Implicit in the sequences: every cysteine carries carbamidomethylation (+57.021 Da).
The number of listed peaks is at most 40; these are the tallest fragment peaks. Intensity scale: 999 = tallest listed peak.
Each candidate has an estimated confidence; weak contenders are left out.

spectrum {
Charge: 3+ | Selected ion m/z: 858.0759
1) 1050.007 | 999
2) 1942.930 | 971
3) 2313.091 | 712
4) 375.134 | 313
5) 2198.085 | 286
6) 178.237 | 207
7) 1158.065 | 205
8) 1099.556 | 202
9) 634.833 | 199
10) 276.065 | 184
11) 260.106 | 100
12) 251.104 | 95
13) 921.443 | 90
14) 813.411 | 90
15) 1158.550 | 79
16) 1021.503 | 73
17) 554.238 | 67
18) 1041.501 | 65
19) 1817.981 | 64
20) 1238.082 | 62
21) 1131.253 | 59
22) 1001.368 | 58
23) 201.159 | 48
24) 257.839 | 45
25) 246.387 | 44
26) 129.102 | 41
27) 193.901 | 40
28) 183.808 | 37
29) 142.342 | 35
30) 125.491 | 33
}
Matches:
1) VCDVGVTTDEIDRVVHEACIER: 0.90
Formula: C105H174N32O39S2
Theoretical neutral mass: 2571.2057 Da
Error: +0.1 ppm
Bond coverage: 8 of 21
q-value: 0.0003
Source protein: Methionine aminopeptidase (LOC113500545, A0A7E5W902)
Protein positions: 145-166
Species: Trichoplusia ni
Observed mass: 2571.206 Da
Residues the ladder does not order: V1-C2, T8-D9, E10-D12, R13-R22
Assigned peaks: b2 (260.11), internal CD (276.07), b3 (375.13), y10++ (634.83), y13++ (813.41), y15++ (921.44), y17++ (1021.50), y18-NH3++ (1041.50), y18++ (1050.01), y19++ (1099.56), y16 (1942.93), y19 (2198.09), y20 (2313.09)

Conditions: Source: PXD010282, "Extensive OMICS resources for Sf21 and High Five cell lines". The study's record names Spodoptera frugiperda and Trichoplusia ni. Conditions of this sample: strain: High Five; material: cells; extract: tryptic peptides, high pH reversed-phase prefractionated; method: MaxQuant Andromeda peak list, HCD FTMS. The digest was prepared with trypsin. Note that fragments of known charge are reported as if singly charged.